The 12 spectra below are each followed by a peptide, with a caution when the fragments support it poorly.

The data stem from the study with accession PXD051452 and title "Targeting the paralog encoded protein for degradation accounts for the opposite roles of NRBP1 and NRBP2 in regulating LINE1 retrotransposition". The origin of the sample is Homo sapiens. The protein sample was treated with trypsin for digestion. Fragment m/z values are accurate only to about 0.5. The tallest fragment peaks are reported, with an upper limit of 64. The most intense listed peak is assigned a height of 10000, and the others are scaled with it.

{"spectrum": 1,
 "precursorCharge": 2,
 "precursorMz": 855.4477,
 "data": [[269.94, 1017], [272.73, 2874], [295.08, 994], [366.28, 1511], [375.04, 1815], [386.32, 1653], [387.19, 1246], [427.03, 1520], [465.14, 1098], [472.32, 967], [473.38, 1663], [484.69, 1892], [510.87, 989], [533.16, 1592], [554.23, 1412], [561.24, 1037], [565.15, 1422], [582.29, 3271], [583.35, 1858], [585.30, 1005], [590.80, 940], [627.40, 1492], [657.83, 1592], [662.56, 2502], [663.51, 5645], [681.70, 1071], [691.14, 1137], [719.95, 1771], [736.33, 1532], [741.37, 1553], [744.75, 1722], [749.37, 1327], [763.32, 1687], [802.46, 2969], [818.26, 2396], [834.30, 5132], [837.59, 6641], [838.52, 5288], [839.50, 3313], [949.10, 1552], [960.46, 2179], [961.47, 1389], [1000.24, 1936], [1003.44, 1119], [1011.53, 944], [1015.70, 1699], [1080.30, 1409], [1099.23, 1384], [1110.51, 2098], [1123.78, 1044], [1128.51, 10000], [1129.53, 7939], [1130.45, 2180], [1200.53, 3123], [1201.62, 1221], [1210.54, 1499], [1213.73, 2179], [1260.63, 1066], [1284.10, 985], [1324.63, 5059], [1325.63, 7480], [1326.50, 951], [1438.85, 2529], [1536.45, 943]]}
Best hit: no reliable match

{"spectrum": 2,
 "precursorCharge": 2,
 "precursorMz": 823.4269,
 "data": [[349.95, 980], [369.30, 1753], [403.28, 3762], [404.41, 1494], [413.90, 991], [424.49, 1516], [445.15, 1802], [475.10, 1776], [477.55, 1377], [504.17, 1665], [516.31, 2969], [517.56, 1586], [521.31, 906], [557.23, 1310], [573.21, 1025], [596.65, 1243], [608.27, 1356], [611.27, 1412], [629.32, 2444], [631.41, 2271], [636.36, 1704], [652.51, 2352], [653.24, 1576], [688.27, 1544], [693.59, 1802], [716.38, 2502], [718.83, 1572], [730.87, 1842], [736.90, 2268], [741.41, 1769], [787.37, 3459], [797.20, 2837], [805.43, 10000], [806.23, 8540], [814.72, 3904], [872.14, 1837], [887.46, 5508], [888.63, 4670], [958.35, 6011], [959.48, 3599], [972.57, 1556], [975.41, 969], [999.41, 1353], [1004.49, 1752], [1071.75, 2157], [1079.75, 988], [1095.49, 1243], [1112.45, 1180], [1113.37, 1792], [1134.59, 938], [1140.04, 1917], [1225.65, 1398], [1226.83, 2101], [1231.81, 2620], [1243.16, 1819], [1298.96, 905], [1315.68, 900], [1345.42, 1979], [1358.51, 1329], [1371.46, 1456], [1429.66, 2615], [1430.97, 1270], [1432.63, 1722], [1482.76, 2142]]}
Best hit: unknown

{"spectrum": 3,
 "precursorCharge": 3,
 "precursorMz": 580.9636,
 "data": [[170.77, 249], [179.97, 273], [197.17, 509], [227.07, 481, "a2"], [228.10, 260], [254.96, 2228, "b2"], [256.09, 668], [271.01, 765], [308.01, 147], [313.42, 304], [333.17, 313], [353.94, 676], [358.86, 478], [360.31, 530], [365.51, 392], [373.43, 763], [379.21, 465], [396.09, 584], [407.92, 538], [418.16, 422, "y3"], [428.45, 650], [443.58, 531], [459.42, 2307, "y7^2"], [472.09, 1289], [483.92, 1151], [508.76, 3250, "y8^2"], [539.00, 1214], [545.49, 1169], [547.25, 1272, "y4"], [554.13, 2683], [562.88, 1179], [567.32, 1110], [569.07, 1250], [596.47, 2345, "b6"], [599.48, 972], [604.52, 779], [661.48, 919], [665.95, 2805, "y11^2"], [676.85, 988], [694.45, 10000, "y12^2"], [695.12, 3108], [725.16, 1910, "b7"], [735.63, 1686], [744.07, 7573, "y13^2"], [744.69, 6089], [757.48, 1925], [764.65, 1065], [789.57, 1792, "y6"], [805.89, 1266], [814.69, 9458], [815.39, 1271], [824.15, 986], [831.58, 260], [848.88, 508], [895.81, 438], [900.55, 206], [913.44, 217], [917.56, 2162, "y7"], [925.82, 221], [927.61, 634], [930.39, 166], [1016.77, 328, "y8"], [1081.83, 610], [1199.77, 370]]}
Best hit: (+26)-LDVGNAEVKLEEENR
Assignment confidence: moderate, 80%

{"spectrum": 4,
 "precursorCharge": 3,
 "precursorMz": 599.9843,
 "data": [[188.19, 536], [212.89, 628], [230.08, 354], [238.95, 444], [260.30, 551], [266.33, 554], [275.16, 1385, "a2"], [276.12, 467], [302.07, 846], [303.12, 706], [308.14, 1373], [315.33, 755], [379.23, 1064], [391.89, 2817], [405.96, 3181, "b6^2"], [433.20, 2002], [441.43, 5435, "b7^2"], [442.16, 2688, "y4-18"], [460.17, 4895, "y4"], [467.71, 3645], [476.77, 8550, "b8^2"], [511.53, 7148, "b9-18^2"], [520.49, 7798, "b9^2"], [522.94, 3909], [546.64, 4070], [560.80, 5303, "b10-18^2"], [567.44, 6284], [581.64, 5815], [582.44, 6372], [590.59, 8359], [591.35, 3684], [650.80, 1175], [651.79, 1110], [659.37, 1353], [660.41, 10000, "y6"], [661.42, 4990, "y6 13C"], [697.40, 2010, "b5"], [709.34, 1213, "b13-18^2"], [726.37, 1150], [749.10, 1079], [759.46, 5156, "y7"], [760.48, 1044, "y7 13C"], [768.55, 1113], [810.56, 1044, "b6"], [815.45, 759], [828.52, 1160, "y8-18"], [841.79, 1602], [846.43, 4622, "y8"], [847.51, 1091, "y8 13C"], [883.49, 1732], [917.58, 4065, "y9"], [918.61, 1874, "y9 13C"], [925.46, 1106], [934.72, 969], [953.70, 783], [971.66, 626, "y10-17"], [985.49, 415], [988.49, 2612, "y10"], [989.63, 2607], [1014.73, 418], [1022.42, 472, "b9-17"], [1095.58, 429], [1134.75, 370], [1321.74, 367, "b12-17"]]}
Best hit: (+26)-EFKEHIAASVSIPSEK
Assignment confidence: moderate, 75%

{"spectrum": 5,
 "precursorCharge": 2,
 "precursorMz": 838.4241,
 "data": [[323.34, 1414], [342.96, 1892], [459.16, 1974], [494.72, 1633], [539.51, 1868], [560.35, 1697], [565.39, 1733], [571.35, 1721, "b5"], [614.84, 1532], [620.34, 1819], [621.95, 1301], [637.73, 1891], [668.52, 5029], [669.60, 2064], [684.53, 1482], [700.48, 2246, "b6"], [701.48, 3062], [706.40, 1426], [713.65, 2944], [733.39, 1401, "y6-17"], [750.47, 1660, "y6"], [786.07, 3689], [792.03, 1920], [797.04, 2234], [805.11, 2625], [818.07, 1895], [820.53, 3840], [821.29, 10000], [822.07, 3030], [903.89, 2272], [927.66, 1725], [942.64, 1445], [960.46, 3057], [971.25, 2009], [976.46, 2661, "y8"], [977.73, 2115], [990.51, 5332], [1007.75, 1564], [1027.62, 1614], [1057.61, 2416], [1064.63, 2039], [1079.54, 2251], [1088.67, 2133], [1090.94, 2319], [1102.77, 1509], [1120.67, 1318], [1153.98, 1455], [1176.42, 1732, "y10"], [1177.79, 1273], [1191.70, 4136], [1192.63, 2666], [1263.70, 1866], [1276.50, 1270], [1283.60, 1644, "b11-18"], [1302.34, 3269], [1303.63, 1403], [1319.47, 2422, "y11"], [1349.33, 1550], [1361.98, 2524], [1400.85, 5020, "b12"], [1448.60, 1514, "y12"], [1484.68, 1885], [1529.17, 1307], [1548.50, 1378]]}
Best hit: KVEE(me)AEPEEFVVEK
Assignment confidence: moderate, 70%
Could also be: KVE(me)EAEPEEFVVEK - very low, 10%
The site of the modification is ambiguous.

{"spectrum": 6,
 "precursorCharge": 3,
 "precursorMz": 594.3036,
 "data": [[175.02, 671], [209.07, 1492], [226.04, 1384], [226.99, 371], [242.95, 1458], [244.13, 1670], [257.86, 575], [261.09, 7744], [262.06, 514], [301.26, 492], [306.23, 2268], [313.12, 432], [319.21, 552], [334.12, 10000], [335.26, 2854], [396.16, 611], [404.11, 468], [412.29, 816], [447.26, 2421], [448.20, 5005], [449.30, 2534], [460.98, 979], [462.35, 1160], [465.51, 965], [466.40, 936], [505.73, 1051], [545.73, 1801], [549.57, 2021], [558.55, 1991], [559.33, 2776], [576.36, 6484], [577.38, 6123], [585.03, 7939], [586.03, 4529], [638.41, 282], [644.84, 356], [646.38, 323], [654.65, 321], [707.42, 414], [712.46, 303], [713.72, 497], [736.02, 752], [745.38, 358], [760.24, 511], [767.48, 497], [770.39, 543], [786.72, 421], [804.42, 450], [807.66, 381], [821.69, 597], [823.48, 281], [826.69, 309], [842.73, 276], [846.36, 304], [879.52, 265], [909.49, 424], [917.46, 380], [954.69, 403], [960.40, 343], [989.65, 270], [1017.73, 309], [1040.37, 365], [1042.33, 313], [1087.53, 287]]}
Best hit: not identified

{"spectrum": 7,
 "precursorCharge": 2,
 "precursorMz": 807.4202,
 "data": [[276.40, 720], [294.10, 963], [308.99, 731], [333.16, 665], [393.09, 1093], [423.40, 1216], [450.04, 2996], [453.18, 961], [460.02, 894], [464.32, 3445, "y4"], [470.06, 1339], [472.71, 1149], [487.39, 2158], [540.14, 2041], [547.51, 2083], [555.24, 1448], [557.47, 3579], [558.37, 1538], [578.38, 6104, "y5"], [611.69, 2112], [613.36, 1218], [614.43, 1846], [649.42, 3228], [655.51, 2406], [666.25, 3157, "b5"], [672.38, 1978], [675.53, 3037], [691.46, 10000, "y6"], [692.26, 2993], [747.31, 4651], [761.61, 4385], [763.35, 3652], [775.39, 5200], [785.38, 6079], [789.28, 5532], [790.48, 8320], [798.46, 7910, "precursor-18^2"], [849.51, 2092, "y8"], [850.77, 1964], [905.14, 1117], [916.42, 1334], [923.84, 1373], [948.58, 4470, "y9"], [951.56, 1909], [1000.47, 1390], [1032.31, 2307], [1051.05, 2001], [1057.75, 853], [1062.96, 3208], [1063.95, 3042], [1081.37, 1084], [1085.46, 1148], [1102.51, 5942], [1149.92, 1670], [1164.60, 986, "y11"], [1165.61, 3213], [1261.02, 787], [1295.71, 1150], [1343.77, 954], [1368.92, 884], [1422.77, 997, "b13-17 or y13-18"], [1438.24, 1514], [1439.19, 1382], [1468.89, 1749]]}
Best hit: (+26)-FYLDTVSALNFAAR
Assignment confidence: moderate, 80%

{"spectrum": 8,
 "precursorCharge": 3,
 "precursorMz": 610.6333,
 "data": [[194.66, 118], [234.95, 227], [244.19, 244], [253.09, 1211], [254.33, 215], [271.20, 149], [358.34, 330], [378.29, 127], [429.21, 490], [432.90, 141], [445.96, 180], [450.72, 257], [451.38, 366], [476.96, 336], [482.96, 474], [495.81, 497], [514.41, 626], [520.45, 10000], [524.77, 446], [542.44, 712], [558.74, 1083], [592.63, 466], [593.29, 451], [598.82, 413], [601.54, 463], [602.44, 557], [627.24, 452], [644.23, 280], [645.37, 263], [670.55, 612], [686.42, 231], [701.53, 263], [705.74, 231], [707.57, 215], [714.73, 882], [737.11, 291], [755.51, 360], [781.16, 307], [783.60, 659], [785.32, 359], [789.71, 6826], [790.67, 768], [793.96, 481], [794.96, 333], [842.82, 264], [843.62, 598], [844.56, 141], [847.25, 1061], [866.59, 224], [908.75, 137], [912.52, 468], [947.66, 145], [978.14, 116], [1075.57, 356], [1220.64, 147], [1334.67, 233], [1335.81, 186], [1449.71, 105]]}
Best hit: unknown

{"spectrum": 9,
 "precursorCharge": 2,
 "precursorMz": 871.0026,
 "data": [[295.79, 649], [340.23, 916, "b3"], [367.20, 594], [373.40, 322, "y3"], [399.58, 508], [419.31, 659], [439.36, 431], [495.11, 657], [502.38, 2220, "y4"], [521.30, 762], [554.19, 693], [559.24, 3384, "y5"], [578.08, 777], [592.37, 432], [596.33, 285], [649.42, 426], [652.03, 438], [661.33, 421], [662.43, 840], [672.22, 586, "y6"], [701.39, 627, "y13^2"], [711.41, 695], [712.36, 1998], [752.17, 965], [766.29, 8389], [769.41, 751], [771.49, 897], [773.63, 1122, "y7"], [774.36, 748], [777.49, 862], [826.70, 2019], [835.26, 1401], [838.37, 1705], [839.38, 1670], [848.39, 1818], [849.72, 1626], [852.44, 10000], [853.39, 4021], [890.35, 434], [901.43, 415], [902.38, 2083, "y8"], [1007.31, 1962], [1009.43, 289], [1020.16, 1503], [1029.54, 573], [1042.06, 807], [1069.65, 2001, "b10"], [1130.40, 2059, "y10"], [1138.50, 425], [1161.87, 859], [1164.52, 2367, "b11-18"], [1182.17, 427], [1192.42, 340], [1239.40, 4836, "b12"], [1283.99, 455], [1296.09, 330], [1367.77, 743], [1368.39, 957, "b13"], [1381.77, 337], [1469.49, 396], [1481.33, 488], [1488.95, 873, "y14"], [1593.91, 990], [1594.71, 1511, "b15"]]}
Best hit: (+26)-ILSISADIETIGEILK
Assignment confidence: high, 90%
Modified residues: an acetaldehyde adduct on the N-terminus; Calculated mass: 1739.9921 Da; Bonds covered: 10 of 15

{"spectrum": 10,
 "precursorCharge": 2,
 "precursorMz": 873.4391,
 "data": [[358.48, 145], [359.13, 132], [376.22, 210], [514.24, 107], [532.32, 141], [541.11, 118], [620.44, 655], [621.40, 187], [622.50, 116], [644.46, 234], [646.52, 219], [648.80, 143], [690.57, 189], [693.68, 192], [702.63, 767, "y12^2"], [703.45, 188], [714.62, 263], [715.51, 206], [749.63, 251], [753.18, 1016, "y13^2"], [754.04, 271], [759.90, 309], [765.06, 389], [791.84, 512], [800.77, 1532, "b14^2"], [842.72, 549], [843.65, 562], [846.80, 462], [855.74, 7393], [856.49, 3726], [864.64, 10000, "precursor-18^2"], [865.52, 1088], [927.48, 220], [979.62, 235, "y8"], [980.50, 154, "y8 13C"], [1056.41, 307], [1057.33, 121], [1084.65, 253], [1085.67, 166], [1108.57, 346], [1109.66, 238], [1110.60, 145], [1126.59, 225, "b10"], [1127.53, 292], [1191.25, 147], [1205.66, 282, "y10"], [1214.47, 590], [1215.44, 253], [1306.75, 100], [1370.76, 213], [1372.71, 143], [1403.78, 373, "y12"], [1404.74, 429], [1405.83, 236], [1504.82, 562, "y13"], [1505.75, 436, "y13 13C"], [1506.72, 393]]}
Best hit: (ac)-AKTPTPEPFDSETRK
Assignment confidence: high, 85%
Modified residues: acetylation on the N-terminus; Calculated mass: 1744.8632 Da; Bonds covered: 6 of 14

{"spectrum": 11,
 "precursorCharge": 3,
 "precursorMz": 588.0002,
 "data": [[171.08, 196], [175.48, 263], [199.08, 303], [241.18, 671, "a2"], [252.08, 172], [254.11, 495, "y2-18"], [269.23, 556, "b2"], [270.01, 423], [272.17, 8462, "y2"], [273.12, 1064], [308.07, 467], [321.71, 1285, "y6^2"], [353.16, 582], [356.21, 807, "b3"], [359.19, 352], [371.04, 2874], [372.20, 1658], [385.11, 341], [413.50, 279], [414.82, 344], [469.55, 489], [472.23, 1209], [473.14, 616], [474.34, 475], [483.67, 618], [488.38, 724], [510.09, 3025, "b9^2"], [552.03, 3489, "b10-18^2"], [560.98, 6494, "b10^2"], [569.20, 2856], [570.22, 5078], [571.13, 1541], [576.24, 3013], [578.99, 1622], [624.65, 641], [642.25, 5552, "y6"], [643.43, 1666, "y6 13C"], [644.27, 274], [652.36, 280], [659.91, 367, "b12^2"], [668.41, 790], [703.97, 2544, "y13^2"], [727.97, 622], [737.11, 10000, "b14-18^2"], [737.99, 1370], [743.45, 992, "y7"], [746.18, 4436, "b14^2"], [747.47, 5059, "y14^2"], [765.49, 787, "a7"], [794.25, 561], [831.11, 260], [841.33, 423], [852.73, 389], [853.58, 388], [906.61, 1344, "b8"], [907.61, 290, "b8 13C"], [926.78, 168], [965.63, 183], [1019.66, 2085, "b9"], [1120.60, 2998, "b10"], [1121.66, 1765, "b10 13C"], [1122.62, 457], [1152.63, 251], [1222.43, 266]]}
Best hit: (ac)-LLSPRPSLLTPTGDPR
Assignment confidence: high, 85%
Modified residues: acetylation on the N-terminus; Calculated mass: 1760.9785 Da; Bonds covered: 7 of 15

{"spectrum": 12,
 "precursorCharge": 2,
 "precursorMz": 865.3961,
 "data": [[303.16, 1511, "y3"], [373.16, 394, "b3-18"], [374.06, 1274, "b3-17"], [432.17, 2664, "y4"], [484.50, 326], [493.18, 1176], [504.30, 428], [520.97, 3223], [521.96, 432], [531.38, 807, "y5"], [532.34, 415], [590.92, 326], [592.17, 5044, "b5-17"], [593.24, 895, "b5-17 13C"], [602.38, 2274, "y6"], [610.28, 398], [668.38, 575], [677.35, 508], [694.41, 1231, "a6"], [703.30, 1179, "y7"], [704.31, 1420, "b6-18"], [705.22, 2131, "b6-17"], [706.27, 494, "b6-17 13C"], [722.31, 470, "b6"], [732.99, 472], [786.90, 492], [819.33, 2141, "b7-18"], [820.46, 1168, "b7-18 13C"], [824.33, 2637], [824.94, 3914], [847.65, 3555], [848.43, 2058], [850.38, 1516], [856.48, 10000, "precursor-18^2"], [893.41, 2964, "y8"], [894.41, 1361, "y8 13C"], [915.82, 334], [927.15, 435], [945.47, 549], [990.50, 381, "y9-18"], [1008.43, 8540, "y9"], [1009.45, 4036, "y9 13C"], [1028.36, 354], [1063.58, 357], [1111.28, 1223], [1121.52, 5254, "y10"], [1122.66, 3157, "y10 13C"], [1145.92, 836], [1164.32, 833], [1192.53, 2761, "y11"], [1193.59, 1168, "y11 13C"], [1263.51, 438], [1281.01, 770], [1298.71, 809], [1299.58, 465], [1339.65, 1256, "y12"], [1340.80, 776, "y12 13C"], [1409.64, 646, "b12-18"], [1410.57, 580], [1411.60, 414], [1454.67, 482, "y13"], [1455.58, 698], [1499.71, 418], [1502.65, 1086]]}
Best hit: QM(ox)DFAIDW(kyn)TAVEAGR
Assignment confidence: high, 90%
Modified residues: oxidation on M2 and oxidation to kynurenine on W8; Calculated mass: 1728.7777 Da; Bonds covered: 11 of 14